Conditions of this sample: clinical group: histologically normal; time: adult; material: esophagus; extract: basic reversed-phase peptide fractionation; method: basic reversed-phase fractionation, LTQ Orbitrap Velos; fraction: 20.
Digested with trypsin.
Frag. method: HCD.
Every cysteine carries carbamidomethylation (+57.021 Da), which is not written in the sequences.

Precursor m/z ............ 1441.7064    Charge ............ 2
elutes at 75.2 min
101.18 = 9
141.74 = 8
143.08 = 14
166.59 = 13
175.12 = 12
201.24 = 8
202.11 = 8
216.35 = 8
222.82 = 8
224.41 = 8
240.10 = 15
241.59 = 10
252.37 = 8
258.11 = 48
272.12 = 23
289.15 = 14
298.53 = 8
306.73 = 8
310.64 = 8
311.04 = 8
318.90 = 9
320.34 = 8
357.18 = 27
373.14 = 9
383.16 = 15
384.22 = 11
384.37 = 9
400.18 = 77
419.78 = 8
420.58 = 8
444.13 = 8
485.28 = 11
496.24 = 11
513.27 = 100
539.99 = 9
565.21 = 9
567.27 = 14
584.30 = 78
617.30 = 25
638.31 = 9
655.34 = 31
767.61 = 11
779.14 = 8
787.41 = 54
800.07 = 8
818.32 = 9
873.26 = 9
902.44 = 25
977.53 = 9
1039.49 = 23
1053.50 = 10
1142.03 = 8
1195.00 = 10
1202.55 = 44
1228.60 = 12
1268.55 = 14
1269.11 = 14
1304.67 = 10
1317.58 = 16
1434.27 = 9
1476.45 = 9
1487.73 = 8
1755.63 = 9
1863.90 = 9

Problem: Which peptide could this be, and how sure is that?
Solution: [Carbamyl]-VEQIAAIAQELNELDYHDAVNVNDR - high, 99%

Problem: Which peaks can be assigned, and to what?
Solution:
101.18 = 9 [unassigned]
141.74 = 8 [unassigned]
143.08 = 14 [b1]
166.59 = 13 [unassigned]
175.12 = 12 [y1]
201.24 = 8 [unassigned]
202.11 = 8 [unassigned]
216.35 = 8 [unassigned]
222.82 = 8 [unassigned]
224.41 = 8 [unassigned]
240.10 = 15 [int(EQ-H2O)]
241.59 = 10 [unassigned]
252.37 = 8 [unassigned]
258.11 = 48 [int(EQ)]
272.12 = 23 [b2]
289.15 = 14 [unassigned]
298.53 = 8 [unassigned]
306.73 = 8 [unassigned]
310.64 = 8 [unassigned]
311.04 = 8 [unassigned]
318.90 = 9 [unassigned]
320.34 = 8 [unassigned]
357.18 = 27 [int(ELN)]
373.14 = 9 [unassigned]
383.16 = 15 [b3-NH3]
384.22 = 11 [int(QIAA)]
384.37 = 9 [unassigned]
400.18 = 77 [b3]
419.78 = 8 [unassigned]
420.58 = 8 [unassigned]
444.13 = 8 [unassigned]
485.28 = 11 [a4]
496.24 = 11 [b4-NH3]
513.27 = 100 [b4]
539.99 = 9 [unassigned]
565.21 = 9 [unassigned]
567.27 = 14 [b5-NH3]
584.30 = 78 [b5]
617.30 = 25 [y5]
638.31 = 9 [b6-NH3]
655.34 = 31 [b6]
767.61 = 11 [unassigned]
779.14 = 8 [unassigned]
787.41 = 54 [y7]
800.07 = 8 [unassigned]
818.32 = 9 [unassigned]
873.26 = 9 [unassigned]
902.44 = 25 [y8]
977.53 = 9 [unassigned]
1039.49 = 23 [y9]
1053.50 = 10 [unassigned]
1142.03 = 8 [unassigned]
1195.00 = 10 [unassigned]
1202.55 = 44 [y10]
1228.60 = 12 [unassigned]
1268.55 = 14 [unassigned]
1269.11 = 14 [unassigned]
1304.67 = 10 [unassigned]
1317.58 = 16 [y11]
1434.27 = 9 [unassigned]
1476.45 = 9 [unassigned]
1487.73 = 8 [unassigned]
1755.63 = 9 [unassigned]
1863.90 = 9 [unassigned]

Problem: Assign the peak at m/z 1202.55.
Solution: Assignment for m/z 1202.55: y10, i.e. the last 10 residues (YHDAVNVNDR), charge 1+.

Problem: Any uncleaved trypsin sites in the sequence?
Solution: No, none.

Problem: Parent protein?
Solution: Alpha-actinin-2 (ACTN2, P35609), residues 458 to 482.

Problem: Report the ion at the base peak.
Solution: Peak m/z 513.27 -> b4: the first 4 residues (VEQI), charge 1+.